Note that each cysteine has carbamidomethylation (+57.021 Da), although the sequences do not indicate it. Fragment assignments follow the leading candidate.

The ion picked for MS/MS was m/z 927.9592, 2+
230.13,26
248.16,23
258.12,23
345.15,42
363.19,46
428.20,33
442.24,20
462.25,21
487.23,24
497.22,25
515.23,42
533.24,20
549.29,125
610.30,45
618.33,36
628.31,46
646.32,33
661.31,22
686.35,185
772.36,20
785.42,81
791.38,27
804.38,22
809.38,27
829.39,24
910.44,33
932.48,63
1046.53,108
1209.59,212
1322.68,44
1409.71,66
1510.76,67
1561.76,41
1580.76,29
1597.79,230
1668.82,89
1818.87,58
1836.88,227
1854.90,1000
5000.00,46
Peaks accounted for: y2 at 248.16, y3 at 363.19, y4 at 462.25, y5 at 549.29, y6 at 686.35, y7 at 785.42, y8 at 932.48, y9 at 1046.53, y10 at 1209.59, y11 at 1322.68, y12 at 1409.71, y13 at 1510.76, y14 at 1597.79, y15 at 1668.82, b2 at 258.12, b3 at 345.15, b5 at 533.24, b6 at 646.32, b7 at 809.38, b14 2+ at 804.38, y14-NH3 at 1580.76, b4-H2O at 428.20, b5-H2O at 515.23, b6-H2O at 628.31, b7-H2O at 791.38, a2 at 230.13, a6 at 618.33, parent at 1854.90
Possible peptides:
* WASTSIYNFVHSVDTK [99%]
Modified residues: none; Mass error: +4.9 ppm; Share of listed intensity explained: 83%; Residues the ladder does not order: T15-K16

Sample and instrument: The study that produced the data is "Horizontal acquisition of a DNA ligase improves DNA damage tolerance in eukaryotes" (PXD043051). Derived from Adineta vaga. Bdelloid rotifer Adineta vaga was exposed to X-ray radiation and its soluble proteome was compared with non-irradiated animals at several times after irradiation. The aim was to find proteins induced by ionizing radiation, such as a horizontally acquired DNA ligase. Sample conditions: material: whole animal soluble protein extract. The proteins were cleaved with trypsin. Run on timsTOF Pro.